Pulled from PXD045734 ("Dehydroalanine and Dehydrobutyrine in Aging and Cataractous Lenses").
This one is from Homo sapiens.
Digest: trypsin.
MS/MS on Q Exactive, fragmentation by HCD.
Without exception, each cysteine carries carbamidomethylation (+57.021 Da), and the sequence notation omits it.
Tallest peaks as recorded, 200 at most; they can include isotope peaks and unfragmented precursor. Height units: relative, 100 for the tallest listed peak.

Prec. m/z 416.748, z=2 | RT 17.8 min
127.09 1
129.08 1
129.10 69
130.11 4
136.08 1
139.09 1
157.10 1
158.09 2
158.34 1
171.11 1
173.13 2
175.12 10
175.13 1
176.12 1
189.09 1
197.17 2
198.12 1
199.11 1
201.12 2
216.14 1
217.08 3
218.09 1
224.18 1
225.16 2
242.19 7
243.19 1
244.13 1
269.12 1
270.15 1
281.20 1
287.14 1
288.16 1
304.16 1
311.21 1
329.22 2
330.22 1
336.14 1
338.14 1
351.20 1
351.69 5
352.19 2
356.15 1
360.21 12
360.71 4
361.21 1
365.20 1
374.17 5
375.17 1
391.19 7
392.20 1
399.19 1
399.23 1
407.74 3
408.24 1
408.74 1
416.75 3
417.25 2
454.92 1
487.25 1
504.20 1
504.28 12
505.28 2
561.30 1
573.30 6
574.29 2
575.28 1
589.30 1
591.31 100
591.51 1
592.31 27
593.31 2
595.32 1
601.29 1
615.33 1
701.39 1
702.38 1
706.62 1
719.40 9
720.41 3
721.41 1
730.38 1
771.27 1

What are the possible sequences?
LKSISER
Posterior probability: 99%
Other contenders: none

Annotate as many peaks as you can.
y5+ at 591.31 | y5+ 13C at 592.31 | y4+ at 504.28 | y6++ at 360.21 | y1+ at 175.12 | y6+ at 719.40 | y3+ at 391.19 | b2+ at 242.19 | y5-H2O+ at 573.30 | y6-NH3++ at 351.69 | y3-NH3+ at 374.17 | y6++ 13C at 360.71 | y6+ 13C at 720.41 | precursor-H2O++ at 407.74 | internal SE at 217.08 | precursor++ at 416.75 | y5+ 13C2 at 593.31 | y4+ 13C at 505.28 | precursor++ 13C at 417.25 | b3+ at 329.22 | internal SI-CO at 173.13 | y1-NH3+ at 158.09 | y6-NH3++ 13C at 352.19 | b2-NH3+ at 225.16 | internal SI at 201.12 | y4-NH3++ at 244.13 | b3-H2O+ at 311.21 | y2-NH3+ at 287.14 | y6-NH3+ at 702.38 | y6-H2O++ at 351.20 | precursor-H2O++ 13C at 408.24 | y3+ 13C at 392.20 | y3-NH3+ 13C at 375.17 | y2+ at 304.16 | internal KS-H2O at 198.12 | b2+ 13C at 243.19 | y6-H2O+ at 701.39 | y1+ 13C at 176.12 | y6+ 13C2 at 721.41 | y6++ 13C2 at 361.21 | internal SIS-H2O at 270.15 | y4-NH3+ at 487.25 | internal SE-CO at 189.09 | internal SE 13C at 218.09 | b2-H2O+ at 224.18 | b3+ 13C at 330.22 | precursor-H2O++ 13C2 at 408.74 | internal SIS at 288.16 | internal KS at 216.14

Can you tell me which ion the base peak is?
The ion y5+ accounts for m/z 591.31: the last 5 residues (SISER), charge 1+.